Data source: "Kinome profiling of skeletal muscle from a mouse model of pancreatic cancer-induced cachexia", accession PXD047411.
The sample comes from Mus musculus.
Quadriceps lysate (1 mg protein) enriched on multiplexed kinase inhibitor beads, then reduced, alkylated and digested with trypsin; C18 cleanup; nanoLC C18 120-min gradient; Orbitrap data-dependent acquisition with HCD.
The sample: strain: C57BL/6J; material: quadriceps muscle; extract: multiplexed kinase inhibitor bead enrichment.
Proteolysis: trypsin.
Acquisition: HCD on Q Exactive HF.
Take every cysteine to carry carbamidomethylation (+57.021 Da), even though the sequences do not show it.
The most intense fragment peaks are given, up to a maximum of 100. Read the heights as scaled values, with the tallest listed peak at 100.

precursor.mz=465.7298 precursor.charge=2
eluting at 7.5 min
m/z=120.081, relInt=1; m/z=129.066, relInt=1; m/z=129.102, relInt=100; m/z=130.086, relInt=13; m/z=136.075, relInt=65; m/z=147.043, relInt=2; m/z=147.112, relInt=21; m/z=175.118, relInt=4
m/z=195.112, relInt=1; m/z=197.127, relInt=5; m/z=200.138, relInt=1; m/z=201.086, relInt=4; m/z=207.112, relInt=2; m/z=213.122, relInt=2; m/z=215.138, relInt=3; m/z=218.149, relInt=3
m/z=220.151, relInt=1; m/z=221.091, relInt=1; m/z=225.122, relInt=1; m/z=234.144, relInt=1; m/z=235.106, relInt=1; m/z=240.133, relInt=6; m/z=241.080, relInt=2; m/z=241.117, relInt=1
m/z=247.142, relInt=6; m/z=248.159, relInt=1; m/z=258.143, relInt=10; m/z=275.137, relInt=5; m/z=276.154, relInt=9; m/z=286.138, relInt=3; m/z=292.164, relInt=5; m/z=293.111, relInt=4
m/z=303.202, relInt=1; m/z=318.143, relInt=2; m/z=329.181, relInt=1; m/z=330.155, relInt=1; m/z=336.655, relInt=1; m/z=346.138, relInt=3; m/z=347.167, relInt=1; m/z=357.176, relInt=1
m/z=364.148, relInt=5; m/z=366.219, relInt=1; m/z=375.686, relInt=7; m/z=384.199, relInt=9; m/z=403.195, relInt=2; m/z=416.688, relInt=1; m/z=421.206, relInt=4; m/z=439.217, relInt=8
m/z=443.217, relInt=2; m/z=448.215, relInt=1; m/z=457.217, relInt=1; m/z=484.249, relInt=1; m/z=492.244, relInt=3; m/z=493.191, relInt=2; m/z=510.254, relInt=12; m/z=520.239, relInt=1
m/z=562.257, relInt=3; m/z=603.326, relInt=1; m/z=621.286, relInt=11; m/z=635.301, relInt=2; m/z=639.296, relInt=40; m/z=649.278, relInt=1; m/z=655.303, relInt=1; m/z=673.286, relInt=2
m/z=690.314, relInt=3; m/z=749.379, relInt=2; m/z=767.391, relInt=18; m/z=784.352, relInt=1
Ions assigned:
| m/z | ion |
|---|---|
| 147.112 | y1 |
| 276.154 | y2 |
| 439.217 | y3 |
| 510.254 | y4 |
| 639.296 | y5 |
| 767.391 | y6 |
| 384.199 | y6++ |
| 292.164 | b2 |
| 421.206 | b3 |
| 492.244 | b4 |
| 655.303 | b5 |
| 784.352 | b6 |
| 129.102 | y1-H2O |
| 130.086 | y1-NH3 |
| 258.143 | y2-H2O |
| 621.286 | y5-H2O |
| 749.379 | y6-H2O |
| 375.686 | y6-NH3++ |
| 275.137 | b2-NH3 |
| 403.195 | b3-H2O |
| 457.217 | precursor-NH3++ |
| 201.086 | int(EA) |
| 207.112 | int(AY-CO) |
| 235.106 | int(AY) |
| 293.111 | int(YE) |
| 329.181 | int(KEA) |
| 346.138 | int(EAY-H2O) |
| 364.148 | int(EAY) |
| 493.191 | int(EAYE) |
| 136.075 | imm(Y) |
Best hit: YKEAYEK - 99%
Formula: C43H63N9O14
Explained intensity: 83%
Bond coverage: 6 of 6
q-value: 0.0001
From protein: Nebulin (Neb, A0A571BF58)
Organism: Mus musculus
Neutral mass: 929.445 Da